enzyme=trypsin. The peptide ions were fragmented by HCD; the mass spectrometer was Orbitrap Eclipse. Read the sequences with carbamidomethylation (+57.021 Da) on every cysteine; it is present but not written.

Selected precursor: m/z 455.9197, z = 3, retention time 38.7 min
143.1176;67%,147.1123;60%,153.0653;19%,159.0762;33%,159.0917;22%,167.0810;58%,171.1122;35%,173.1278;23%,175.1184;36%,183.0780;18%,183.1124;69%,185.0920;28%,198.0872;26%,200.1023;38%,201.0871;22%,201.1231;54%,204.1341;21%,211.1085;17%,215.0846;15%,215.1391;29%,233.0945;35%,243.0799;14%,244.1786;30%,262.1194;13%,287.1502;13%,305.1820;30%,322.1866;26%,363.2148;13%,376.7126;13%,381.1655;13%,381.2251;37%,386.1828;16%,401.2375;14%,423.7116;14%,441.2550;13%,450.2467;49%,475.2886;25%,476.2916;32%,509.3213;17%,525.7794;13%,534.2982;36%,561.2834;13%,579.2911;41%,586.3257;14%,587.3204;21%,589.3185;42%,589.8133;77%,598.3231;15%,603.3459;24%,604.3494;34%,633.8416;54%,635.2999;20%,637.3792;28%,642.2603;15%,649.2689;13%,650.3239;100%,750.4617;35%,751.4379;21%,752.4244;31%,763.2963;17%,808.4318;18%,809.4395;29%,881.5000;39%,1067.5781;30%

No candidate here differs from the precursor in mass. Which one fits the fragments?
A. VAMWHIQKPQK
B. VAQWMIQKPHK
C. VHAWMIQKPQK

B = VAQWMIQKPHK. Ion types: b and y; matched: 4 for A, 12 for B and 2 for C.

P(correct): 99%
Identified fragments:
147.1123	y1
381.2251	y3
509.3213	y4
637.3792	y5
750.4617	y6
881.5000	y7
441.2550	y7++
1067.5781	y8
534.2982	y8++
598.3231	y9++
633.8416	y10++
171.1122	b2
363.2148	y3-H2O
525.7794	y8-NH3++
589.8133	y9-NH3++
143.1176	a2
450.2467	prec-NH3+++
386.1828	int. AQW
159.0917	imm(W)